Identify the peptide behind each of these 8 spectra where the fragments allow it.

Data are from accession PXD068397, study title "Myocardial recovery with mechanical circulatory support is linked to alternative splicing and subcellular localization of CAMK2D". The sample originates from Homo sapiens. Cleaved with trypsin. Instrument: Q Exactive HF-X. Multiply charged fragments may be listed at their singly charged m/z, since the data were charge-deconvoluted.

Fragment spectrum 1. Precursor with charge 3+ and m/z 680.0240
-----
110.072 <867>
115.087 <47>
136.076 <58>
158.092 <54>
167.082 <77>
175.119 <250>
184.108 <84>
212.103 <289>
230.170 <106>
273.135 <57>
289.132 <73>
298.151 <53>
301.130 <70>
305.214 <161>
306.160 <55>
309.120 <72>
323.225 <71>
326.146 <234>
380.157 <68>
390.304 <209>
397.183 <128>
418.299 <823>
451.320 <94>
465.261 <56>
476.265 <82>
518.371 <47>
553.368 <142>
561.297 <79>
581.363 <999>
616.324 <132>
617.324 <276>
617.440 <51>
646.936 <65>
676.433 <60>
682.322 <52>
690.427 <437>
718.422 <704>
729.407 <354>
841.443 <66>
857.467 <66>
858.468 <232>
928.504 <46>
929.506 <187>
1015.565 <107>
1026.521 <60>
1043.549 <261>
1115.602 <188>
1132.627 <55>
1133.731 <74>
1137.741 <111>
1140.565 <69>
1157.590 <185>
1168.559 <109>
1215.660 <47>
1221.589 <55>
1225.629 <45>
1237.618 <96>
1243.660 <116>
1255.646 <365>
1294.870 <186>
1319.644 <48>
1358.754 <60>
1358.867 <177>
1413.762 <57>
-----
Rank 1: [TMTpro]-LYHPNNAQLGM[Oxidation]AVMR as its M+3 isotope
Confidence: highly likely, 95%
Also possible: nothing close
Bonds covered: 7 of 14; Residues the ladder does not order: P4-N5, N6-M11, A12-V13
Assigned peaks:
175.119 → y1 +R
306.160 → y2 +M
476.265 → y4 +AV
418.299 → b1 +[TMTpro]-L
581.363 → b2 +Y
718.422 → b3 +H
465.261 → b5++ +PN
158.092 → y1-NH3
289.132 → y2-NH3
616.324 → y6-CH4SO
729.407 → y7-CH4SO
857.467 → y8-CH4SO
928.504 → y9-CH4SO
1225.629 → b8-NH3
390.304 → a1
553.368 → a2
690.427 → a3
184.108 → PN-CO internal
212.103 → PN internal
273.135 → YH-CO internal
301.130 → YH internal
326.146 → PNN internal
397.183 → PNNA internal
110.072 → immonium H
136.076 → immonium Y
305.214 → tag ion
617.324 → y6-CH4SO isotope
858.468 → y8-CH4SO isotope
929.506 → y9-CH4SO isotope

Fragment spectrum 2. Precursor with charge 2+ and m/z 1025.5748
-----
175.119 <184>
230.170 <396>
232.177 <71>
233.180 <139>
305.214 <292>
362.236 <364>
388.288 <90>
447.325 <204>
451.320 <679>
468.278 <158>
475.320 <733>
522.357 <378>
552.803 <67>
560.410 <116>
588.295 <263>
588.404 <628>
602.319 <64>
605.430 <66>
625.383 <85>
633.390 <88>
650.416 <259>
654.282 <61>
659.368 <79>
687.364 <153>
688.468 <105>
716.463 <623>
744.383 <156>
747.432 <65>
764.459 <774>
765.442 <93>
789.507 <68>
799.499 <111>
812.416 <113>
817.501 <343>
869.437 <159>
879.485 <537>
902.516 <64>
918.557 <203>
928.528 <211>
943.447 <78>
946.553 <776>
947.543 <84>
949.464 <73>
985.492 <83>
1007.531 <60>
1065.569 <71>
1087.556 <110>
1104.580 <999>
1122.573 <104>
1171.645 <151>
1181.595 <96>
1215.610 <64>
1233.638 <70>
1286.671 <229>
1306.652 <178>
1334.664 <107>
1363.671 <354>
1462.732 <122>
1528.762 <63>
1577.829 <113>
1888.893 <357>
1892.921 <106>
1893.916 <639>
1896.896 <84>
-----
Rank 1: [TMTpro]-GLLQTEPQN[Deamidated]NQAK[TMTpro]
Confidence: almost certain, 98%
Also possible: nothing close
Mass error: -0.1 ppm; Bonds covered: 11 of 12; Residues the ladder does not order: P7-Q8
Assigned peaks:
451.320 → y1 +K[TMTpro]
522.357 → y2 +A
650.416 → y3 +Q
764.459 → y4 +N
879.485 → y5 +N[Deamidated]
552.803 → y7++ +PQ
1233.638 → y8 +E
1462.732 → y10 +QT
362.236 → b1 +[TMTpro]-G
475.320 → b2 +L
588.404 → b3 +L
716.463 → b4 +Q
817.501 → b5 +T
946.553 → b6 +E
633.390 → y3-NH3
747.432 → y4-NH3
799.499 → b5-H2O
447.325 → a2
560.410 → a3
688.468 → a4
918.557 → a6
654.282 → PQN[Deamidated]NQA internal
305.214 → tag ion

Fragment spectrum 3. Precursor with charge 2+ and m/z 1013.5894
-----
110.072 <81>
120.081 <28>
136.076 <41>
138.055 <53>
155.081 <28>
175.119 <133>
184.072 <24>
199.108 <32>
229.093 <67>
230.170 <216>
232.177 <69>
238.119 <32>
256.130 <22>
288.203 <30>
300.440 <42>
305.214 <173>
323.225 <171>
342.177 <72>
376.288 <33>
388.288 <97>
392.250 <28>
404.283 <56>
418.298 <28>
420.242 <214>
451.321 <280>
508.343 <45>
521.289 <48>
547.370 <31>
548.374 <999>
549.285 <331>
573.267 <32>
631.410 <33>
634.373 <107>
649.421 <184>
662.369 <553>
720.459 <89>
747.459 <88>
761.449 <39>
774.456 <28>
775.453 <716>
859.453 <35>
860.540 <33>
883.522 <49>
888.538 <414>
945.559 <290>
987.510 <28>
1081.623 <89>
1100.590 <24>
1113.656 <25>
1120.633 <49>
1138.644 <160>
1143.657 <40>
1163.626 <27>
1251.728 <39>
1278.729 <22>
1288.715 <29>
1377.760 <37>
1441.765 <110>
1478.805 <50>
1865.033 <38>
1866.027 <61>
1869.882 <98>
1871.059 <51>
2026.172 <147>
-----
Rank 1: [TMTpro]-DQ[Deamidated]LLLGPTYATPK[TMTpro]
Confidence: almost certain, 99%
Also possible: nothing close
Mass error: -0.0 ppm; Bonds covered: 11 of 12; Residues the ladder does not order: P7-T8
Assigned peaks:
451.321 → y1 +K[TMTpro]
548.374 → y2 +P
649.421 → y3 +T
720.459 → y4 +A
883.522 → y5 +Y
1081.623 → y7 +PT
1138.644 → y8 +G
1251.728 → y9 +L
420.242 → b1 +[TMTpro]-D
549.285 → b2 +Q[Deamidated]
662.369 → b3 +L
775.453 → b4 +L
888.538 → b5 +L
945.559 → b6 +G
1143.657 → b8 +PT
1377.760 → b10 +YA
1478.805 → b11 +T
631.410 → y3-H2O
1120.633 → y8-H2O
1288.715 → b9-H2O
392.250 → a1
521.289 → a2
634.373 → a3
747.459 → a4
860.540 → a5
2026.172 → parent
155.081 → GP internal
199.108 → PT internal
238.119 → GPT-H2O internal
256.130 → GPT internal
136.076 → immonium Y
305.214 → tag ion

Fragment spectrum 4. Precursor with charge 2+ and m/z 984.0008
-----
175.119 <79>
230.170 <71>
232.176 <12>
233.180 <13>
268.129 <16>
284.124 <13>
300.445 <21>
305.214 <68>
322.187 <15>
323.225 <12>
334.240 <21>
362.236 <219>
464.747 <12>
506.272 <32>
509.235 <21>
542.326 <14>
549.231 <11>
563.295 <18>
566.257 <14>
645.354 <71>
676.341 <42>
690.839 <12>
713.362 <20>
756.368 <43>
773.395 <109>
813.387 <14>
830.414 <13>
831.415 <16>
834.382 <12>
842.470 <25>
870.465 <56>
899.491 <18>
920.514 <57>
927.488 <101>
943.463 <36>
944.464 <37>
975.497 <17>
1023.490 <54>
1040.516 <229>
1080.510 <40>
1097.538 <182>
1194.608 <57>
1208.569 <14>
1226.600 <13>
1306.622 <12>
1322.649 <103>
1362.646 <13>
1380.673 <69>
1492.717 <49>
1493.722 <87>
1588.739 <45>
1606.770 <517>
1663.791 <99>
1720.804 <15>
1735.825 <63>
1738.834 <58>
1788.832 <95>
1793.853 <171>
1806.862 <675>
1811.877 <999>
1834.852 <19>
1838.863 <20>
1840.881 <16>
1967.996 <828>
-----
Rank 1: [TMTpro]-GP[Oxidation]P[Oxidation]GPQGPP[Oxidation]GPP[Oxidation]GPSFR
Confidence: more likely than not, 75%
Also possible: nothing close
Assigned peaks:
175.119 → y1 +R
322.187 → y2 +F
506.272 → y4 +PS
563.295 → y5 +G
676.341 → y6 +P[Oxidation]
773.395 → y7 +P
830.414 → y8 +G
943.463 → y9 +P[Oxidation]
1040.516 → y10 +P
1097.538 → y11 +G
1322.649 → y13 +PQ
1492.717 → y15 +P[Oxidation]G
362.236 → b1 +[TMTpro]-G
645.354 → b4 +P[Oxidation]P[Oxidation]G
870.465 → b6 +PQ
927.488 → b7 +G
1194.608 → b10 +PP[Oxidation]G
756.368 → y7-NH3
813.387 → y8-NH3
1023.490 → y10-NH3
1080.510 → y11-NH3
1208.569 → y12-NH3
1362.646 → y14-NH3
1588.739 → y16-NH3
334.240 → a1
842.470 → a6
899.491 → a7
975.497 → parent-NH3++
268.129 → P[Oxidation]GP internal
284.124 → P[Oxidation]P[Oxidation]G internal
509.235 → P[Oxidation]P[Oxidation]GPQ internal
566.257 → P[Oxidation]P[Oxidation]GPQG internal
305.214 → tag ion
944.464 → y9 isotope
1493.722 → y15 isotope

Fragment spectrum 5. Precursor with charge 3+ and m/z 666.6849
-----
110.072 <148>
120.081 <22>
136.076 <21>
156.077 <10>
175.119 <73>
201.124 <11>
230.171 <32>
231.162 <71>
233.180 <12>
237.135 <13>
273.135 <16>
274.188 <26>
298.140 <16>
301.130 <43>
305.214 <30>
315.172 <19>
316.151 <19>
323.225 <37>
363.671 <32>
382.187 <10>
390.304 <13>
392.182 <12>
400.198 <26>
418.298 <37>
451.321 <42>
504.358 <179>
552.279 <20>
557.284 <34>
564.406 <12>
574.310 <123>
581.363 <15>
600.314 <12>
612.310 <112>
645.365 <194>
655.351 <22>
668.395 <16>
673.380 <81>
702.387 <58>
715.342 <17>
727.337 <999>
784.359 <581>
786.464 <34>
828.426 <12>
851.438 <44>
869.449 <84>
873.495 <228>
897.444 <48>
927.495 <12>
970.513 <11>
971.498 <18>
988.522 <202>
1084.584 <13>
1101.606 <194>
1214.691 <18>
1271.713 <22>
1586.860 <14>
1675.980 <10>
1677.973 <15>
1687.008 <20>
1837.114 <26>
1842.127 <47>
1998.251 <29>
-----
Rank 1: [+304.2071]-RC[+47.9847]DGLIDSLVHYVR
Confidence: about even, 40%
Also possible: nothing close
Assigned peaks:
175.119 → y1 +R
274.188 → y2 +V
574.310 → y4 +HY
673.380 → y5 +V
786.464 → y6 +L
873.495 → y7 +S
988.522 → y8 +D
1101.606 → y9 +I
1214.691 → y10 +L
1271.713 → y11 +G
231.162 → b1++ +[+304.2071]-R
612.310 → b2 +C[+47.9847]
727.337 → b3 +D
784.359 → b4 +G
897.444 → b5 +L
557.284 → y4-NH3
970.513 → y8-H2O
971.498 → y8-NH3
1084.584 → y9-NH3
869.449 → a5
201.124 → SL internal
237.135 → VH internal
273.135 → HY-CO internal
298.140 → IDS-H2O internal
301.130 → HY internal
316.151 → IDS internal
400.198 → VHY internal
110.072 → immonium H
136.076 → immonium Y
305.214 → tag ion

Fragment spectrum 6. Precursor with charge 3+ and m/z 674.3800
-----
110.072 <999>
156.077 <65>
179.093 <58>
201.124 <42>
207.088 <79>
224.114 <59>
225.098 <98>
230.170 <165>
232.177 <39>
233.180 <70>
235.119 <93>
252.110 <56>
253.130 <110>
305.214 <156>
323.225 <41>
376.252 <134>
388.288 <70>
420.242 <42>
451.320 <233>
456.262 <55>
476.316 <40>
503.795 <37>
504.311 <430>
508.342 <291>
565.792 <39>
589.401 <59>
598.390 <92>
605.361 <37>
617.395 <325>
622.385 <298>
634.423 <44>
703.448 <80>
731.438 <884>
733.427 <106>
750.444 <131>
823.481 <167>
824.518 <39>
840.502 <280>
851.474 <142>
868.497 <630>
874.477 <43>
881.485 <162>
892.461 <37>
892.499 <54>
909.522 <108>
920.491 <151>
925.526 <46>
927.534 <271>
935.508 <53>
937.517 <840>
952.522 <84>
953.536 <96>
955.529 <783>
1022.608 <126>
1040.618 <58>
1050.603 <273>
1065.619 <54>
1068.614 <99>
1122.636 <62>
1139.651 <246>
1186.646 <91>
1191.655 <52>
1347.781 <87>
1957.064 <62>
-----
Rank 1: [TMTpro]-AQINHSIAMQNGK[TMTpro] as its M+1 isotope
Confidence: almost certain, 99%
Also possible: nothing close
Bonds covered: 12 of 12; Residues the ladder does not order: none
Assigned peaks:
451.320 → y1 +K[TMTpro]
508.342 → y2 +G
622.385 → y3 +N
750.444 → y4 +Q
881.485 → y5 +M
952.522 → y6 +A
376.252 → b1 +[TMTpro]-A
504.311 → b2 +Q
617.395 → b3 +I
731.438 → b4 +N
868.497 → b5 +H
955.529 → b6 +S
1068.614 → b7 +I
1139.651 → b8 +A
605.361 → y3-NH3
851.474 → b5-NH3
937.517 → b6-H2O
1050.603 → b7-H2O
476.316 → a2
589.401 → a3
703.448 → a4
840.502 → a5
927.534 → a6
1040.618 → a7
201.124 → SI internal
207.088 → HS-H2O internal
224.114 → NH-CO internal
225.098 → HS internal
252.110 → NH internal
110.072 → immonium H
305.214 → tag ion

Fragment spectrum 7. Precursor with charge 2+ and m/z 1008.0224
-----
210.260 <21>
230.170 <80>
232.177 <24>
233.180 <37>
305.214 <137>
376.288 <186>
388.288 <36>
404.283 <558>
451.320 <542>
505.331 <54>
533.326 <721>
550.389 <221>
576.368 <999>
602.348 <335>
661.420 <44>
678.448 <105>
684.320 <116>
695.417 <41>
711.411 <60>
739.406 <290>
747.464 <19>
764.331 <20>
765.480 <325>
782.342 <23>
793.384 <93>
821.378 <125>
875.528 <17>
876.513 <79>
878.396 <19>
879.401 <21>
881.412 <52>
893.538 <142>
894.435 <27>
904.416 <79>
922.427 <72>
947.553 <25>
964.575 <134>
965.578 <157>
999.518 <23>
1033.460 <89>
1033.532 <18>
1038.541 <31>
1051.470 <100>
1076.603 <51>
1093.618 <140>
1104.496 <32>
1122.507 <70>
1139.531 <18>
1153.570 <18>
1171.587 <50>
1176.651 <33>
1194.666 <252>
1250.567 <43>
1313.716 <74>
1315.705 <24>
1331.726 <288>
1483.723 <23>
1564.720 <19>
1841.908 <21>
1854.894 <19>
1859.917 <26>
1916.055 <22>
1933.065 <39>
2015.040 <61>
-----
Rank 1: [+304.2071]-VEC[+47.9847]HTEAQSQVK[+304.2071]
Confidence: about even, 40%
Also possible: nothing close
Assigned peaks:
451.320 → y1 +K[+304.2071]
550.389 → y2 +V
678.448 → y3 +Q
765.480 → y4 +S
893.538 → y5 +Q
964.575 → y6 +A
1093.618 → y7 +E
1194.666 → y8 +T
1331.726 → y9 +H
404.283 → b1 +[+304.2071]-V
533.326 → b2 +E
684.320 → b3 +C[+47.9847]
821.378 → b4 +H
922.427 → b5 +T
1051.470 → b6 +E
1122.507 → b7 +A
1250.567 → b8 +Q
1564.720 → b11 +SQV
661.420 → y3-NH3
747.464 → y4-H2O
875.528 → y5-H2O
876.513 → y5-NH3
947.553 → y6-NH3
1176.651 → y8-H2O
1313.716 → y9-H2O
904.416 → b5-H2O
1033.460 → b6-H2O
1104.496 → b7-H2O
376.288 → a1
505.331 → a2
793.384 → a4
894.435 → a5
999.518 → parent-NH3++
2015.040 → parent
305.214 → tag ion
965.578 → y6 isotope

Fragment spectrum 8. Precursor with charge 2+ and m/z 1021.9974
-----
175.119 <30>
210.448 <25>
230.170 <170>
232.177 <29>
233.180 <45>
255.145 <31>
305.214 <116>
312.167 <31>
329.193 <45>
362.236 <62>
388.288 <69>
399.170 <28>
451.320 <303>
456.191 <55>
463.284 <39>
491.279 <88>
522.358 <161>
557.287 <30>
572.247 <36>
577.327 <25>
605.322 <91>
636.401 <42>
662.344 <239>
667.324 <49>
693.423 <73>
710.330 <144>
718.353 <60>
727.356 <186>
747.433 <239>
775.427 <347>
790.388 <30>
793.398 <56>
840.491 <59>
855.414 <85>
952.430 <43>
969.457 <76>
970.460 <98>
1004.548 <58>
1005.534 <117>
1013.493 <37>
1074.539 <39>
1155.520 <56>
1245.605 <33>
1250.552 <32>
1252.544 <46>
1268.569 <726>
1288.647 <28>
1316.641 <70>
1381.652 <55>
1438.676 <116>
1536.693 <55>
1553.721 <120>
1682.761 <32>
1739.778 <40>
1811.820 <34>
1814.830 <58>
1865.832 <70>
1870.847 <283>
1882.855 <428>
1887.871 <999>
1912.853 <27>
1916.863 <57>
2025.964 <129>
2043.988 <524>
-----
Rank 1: [TMTpro]-GENGLP[Oxidation]GENGAP[Oxidation]GPMGPR
Confidence: more likely than not, 75%
Also possible: nothing close
Assigned peaks:
175.119 → y1 +R
329.193 → y3 +GP
557.287 → y5 +PM
727.356 → y7 +P[Oxidation]G
855.414 → y9 +GA
969.457 → y10 +N
1155.520 → y12 +GE
1268.569 → y13 +P[Oxidation]
1381.652 → y14 +L
1438.676 → y15 +G
362.236 → b1 +[TMTpro]-G
491.279 → b2 +E
605.322 → b3 +N
662.344 → b4 +G
775.427 → b5 +L
1074.539 → b8 +P[Oxidation]GE
1245.605 → b10 +NG
1316.641 → b11 +A
255.145 → y2-NH3
312.167 → y3-NH3
710.330 → y7-NH3
952.430 → y10-NH3
1250.552 → y13-H2O
463.284 → a2
577.327 → a3
747.433 → a5
1288.647 → a11
1013.493 → parent-NH3++
399.170 → P[Oxidation]GPM internal
456.191 → P[Oxidation]GPMG internal
305.214 → tag ion